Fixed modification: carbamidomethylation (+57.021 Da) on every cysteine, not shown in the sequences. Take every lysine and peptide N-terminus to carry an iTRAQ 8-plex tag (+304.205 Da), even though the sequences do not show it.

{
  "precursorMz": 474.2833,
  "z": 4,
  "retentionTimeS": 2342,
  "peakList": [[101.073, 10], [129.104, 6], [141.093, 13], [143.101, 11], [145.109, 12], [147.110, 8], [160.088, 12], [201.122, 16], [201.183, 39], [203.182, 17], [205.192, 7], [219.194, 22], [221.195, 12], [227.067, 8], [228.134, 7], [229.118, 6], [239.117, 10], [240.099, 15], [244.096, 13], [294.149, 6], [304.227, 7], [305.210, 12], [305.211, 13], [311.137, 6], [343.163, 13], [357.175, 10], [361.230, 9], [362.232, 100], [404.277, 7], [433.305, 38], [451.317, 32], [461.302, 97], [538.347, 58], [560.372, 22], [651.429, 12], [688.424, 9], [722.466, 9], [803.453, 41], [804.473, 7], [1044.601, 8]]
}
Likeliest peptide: GVVQDLQQAISK
Certainty: almost certain
Alternative assignments: n/a
Modified residues: only the fixed ones; Calculated mass: 1893.1145 Da; Precursor error: -5.5 ppm; Matched intensity: 63%; Backbone bonds with an ion: 10 of 11; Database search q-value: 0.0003; Protein's organism: Mus musculus; Measured neutral mass: 1893.104 Da; Order not shown by the fragments: L6-Q7
Fragment ions: {"int IS": 201.122, "int VQ": 228.134, "int DL": 229.118, "intact tag": 305.211, "int QDL": 357.175, "b1": 362.232, "a2": 433.305, "y1": 451.317, "b2": 461.302, "y2": 538.347, "b3": 560.372, "y3": 651.429, "b4": 688.424, "y4": 722.466, "b5": 803.453, "b7": 1044.601}

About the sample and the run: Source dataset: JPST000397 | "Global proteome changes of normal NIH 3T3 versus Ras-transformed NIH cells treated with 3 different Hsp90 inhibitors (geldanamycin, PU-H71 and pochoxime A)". Material from Mus musculus was analysed. Sample conditions: material: cultured fibroblast cells; time: 24 h treatment; medium: DMEM with 10% fetal bovine serum; mixed in run: normal NIH-3T3 and Ras-transformed NIH-3T3 cells treated with vehicle (DMSO), geldanamycin, PU-H71 or pochoxime A. Enzymatic digestion was performed using trypsin. Measurements were performed with TripleTOF 5600 as the instrument.